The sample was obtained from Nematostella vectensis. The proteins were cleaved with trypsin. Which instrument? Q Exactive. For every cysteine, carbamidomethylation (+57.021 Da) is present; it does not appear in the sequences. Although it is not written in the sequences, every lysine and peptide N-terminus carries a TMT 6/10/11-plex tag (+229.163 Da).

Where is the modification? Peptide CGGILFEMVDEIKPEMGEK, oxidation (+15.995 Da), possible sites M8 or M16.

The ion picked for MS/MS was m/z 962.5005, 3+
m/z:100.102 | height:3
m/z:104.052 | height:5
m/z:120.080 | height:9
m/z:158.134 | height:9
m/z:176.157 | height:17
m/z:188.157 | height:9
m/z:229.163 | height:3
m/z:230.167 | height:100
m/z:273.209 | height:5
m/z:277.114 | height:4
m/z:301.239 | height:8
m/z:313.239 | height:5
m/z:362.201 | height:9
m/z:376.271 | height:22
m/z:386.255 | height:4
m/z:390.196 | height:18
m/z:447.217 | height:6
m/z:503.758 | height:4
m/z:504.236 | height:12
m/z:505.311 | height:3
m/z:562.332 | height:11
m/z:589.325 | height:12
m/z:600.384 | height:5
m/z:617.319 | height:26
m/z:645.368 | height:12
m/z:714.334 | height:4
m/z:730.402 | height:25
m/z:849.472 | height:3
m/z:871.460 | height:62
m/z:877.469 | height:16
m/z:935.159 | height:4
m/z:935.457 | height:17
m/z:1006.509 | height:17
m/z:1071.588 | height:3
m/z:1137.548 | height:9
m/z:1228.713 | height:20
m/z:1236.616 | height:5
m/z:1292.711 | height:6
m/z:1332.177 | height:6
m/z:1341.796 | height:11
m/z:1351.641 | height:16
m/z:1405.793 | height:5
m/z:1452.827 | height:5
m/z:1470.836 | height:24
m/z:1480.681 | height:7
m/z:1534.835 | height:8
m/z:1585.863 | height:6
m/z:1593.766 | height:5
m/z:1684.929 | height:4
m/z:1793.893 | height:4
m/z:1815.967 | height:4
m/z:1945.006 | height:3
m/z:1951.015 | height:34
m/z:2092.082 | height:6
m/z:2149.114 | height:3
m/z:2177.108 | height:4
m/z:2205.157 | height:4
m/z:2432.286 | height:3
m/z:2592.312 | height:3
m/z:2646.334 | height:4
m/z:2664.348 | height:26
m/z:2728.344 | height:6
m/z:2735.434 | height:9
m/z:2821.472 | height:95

Ion evidence (y6 at 935.457, b10 at 1351.641 and b13 at 1951.015) fits M16, not M8. M16 is the site: CGGILFEMVDEIKPEM(ox)GEK.

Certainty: near certain, 99%
Ion assignments:
M immonium: 104.052
F immonium: 120.080
cleaved tag: 230.167
a1: 362.201
y1: 376.271
b1: 390.196
b2: 447.217
b3: 504.236
y2: 505.311
y3: 562.332
a4: 589.325
int(EIK): 600.384
b4: 617.319
y4-CH4SO: 645.368
b5: 730.402
a6: 849.472
y6-CH4SO: 871.460
b6: 877.469
y6: 935.457
b7: 1006.509
b8: 1137.548
y7-CH4SO: 1228.713
b9: 1236.616
y7: 1292.711
y8-CH4SO: 1341.796
b10: 1351.641
y8: 1405.793
y9-CH4SO: 1470.836
b11: 1480.681
y9: 1534.835
y10-CH4SO: 1585.863
b12: 1593.766
y11-CH4SO: 1684.929
y12-CH4SO: 1815.967
y13-CH4SO: 1945.006
b13: 1951.015
y14-CH4SO: 2092.082
a15: 2149.114
b15: 2177.108
y15-CH4SO: 2205.157
y18-CH4SO: 2432.286